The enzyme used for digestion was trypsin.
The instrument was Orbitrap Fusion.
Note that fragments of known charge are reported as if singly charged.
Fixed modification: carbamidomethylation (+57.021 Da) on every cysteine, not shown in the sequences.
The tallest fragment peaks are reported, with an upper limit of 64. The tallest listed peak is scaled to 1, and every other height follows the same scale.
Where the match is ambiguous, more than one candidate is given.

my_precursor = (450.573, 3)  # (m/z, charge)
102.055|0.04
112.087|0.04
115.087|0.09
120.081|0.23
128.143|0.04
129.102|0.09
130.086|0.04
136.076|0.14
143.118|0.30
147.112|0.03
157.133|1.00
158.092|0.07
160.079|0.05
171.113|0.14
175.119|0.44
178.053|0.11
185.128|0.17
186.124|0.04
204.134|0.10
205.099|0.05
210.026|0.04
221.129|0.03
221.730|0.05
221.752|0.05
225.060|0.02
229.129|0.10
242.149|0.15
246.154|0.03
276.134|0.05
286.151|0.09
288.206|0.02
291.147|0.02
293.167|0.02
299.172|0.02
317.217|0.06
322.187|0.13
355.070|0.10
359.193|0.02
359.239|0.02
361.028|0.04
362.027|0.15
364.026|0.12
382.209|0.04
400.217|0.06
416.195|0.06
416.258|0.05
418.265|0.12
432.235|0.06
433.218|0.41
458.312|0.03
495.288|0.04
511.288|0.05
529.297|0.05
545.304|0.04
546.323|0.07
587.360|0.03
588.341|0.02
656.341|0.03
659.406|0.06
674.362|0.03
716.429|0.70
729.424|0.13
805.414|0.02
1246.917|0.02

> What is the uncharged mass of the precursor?
First m/z − 1.00728, then × 3: 1348.697 Da.

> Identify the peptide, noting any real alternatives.
KGELTFEEGALR (very high, 99%)

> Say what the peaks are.
175.119 -> y1+, 120.081 -> immonium F, 158.092 -> y1-NH3+, 529.297 -> b5+, 416.258 -> y4+, 511.288 -> b5-H2O+, 186.124 -> b2+, 545.304 -> y5+, 102.055 -> immonium E, 112.087 -> immonium R-NH3, 656.341 -> y6-H2O+, 288.206 -> y2+, 359.239 -> y3+, 805.414 -> b7+

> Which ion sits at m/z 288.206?
The ion y2+ gives the peak at m/z 288.206; it corresponds to the last 2 residues (LR), charge 1+.